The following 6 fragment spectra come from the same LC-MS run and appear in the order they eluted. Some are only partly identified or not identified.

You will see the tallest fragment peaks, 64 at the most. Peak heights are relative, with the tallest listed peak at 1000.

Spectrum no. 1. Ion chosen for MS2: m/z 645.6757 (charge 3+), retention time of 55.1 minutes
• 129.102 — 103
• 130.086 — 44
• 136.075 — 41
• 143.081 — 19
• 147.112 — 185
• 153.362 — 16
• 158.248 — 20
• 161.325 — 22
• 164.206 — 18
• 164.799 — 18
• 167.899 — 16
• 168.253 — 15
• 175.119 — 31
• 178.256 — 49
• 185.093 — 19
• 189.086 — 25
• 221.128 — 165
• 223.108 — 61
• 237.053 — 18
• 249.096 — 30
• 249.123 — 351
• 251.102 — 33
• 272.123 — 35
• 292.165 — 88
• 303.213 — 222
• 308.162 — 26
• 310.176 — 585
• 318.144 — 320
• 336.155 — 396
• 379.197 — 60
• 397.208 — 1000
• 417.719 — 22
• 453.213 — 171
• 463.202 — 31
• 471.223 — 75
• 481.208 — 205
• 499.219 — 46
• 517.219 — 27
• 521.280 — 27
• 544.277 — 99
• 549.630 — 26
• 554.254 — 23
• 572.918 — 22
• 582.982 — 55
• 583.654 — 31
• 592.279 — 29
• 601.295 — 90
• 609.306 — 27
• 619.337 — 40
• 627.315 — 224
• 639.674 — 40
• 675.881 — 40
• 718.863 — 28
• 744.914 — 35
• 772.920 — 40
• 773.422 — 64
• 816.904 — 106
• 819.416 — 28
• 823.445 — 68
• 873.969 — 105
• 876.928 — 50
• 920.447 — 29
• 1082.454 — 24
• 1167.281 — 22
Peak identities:
y2: 303.213
b15^2: 816.904
y15^2: 873.969
y14^2: 823.445
y13^2 M+1: 773.422
y15^3: 582.982
Y immonium: 136.075
y13^2: 772.920
y11^2: 675.881
prec-18^3: 639.674
y10^2: 619.337
b3-18: 272.123
y1: 175.119
y7: 819.416
b2: 189.086
Sequence: STTTGHLIYK[+14.0157]C[+71.0371]GGIDKR (prob. 35%)

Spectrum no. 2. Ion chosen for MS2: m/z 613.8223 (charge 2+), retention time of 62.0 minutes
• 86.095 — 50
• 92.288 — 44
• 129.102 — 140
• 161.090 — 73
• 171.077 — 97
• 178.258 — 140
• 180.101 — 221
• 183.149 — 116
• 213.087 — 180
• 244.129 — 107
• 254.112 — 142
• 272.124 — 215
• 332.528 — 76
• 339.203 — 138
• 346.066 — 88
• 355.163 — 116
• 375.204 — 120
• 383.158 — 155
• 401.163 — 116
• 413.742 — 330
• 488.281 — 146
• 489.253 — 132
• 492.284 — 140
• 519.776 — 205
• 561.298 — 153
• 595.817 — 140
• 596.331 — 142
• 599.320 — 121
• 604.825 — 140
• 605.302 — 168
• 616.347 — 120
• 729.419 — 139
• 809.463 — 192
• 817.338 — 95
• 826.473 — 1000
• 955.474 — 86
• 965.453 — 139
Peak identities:
y7: 826.473
y7^2: 413.742
b3: 272.124
y9-18^2: 519.776
y7-17: 809.463
prec-17^2: 605.302
b4-18: 383.158
y10-18^2: 561.298
y4: 488.281
b3-18: 254.112
prec-18^2: 604.825
y1-18: 129.102
y6: 729.419
int. PIQ: 339.203
y5-17: 599.320
y5: 616.347
y3: 375.204
b4: 401.163
a3: 244.129
b2: 171.077
L/I immonium: 86.095
Sequence: ST(-h2o)TEPIQLNNK (prob. 40%); or S(-h2o)TTEPIQLNNK (prob. 35%); or STT(-h2o)EPIQLNNK (prob. 15%)

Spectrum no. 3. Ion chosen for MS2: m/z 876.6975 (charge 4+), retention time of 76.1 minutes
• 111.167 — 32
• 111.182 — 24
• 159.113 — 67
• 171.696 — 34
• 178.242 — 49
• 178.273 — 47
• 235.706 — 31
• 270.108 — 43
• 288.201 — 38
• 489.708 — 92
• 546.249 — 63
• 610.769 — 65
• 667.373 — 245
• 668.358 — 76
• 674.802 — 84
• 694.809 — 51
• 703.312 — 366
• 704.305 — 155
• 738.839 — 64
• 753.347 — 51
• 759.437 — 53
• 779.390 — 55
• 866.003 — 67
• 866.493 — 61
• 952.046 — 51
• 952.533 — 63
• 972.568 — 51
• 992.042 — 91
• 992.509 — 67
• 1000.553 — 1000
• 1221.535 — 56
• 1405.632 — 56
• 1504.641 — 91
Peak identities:
y18^2: 1000.553
b12^2: 703.312
y18^3: 667.373
b8^2: 489.708
y18-17^2: 992.042
b11^2: 674.802
a2: 159.113
y15^2: 866.003
b10^2: 610.769
b9^2: 546.249
b12: 1405.632
y13^2: 759.437
y8: 972.568
b12-17^2: 694.809
int. PGD: 270.108
y2: 288.201
Sequence: SVEMHHEQLEQGVPGDNVGFNVKNVSVK(me2)EIR (prob. 30%)

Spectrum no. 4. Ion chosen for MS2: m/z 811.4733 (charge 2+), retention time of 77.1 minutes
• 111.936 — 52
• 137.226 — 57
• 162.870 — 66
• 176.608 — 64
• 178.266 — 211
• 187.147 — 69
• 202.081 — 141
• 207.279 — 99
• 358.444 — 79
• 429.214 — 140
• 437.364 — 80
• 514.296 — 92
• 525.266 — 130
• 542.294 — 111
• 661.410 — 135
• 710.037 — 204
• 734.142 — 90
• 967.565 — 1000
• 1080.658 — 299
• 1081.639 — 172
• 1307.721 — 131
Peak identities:
y9: 967.565
y10: 1080.658
b2: 202.081
b5: 429.214
b6-17: 525.266
b6: 542.294
a6: 514.296
Sequence: SNLGGIIPTVNGKPVR (prob. 90%)

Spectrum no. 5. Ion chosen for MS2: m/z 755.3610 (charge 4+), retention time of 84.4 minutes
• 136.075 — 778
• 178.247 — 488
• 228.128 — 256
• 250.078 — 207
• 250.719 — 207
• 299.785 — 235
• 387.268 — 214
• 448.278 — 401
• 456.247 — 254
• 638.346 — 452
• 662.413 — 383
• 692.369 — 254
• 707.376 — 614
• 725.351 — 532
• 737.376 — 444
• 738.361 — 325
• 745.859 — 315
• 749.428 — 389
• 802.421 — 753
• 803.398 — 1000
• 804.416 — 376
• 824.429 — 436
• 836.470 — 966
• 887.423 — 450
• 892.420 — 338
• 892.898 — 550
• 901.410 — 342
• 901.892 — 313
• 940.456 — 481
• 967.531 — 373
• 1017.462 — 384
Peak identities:
y8: 836.470
Y immonium: 136.075
b17-17^2: 892.898
b7: 725.351
b8: 824.429
y4: 448.278
y7: 749.428
b19-18^2: 1017.462
y6: 662.413
y9: 967.531
b17^2: 901.410
b17-18^2: 892.420
Sequence: RDGVLDS(-h2o)VTDQDSKDSTYSMSSTLSLTK (prob. 15%); or RD(-h2o)GVLDSVTDQDSKDSTYSMSSTLSLTK (prob. 10%); or RDGVLD(-h2o)SVTDQDSKDSTYSMSSTLSLTK (prob. 10%)

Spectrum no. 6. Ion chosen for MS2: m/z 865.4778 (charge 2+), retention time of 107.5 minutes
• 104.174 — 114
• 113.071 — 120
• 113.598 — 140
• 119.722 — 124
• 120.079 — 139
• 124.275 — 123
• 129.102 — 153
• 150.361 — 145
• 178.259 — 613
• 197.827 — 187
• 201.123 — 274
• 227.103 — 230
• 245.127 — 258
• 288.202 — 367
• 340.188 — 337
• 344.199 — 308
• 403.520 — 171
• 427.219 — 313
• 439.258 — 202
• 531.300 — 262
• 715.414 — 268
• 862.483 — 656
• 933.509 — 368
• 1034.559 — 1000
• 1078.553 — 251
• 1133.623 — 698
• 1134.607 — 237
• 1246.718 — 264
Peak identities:
y10: 1034.559
y11: 1133.623
y8: 862.483
y9: 933.509
y2: 288.202
int. PEL: 340.188
int. SPEL: 427.219
int. VT: 201.123
y7: 715.414
y12: 1246.718
int. PE: 227.103
F immonium: 120.079
Sequence: VASPELVTAFAIAGDLR (prob. 90%)

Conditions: Enzyme used for proteolysis: trypsin. The fragmentation method was HCD.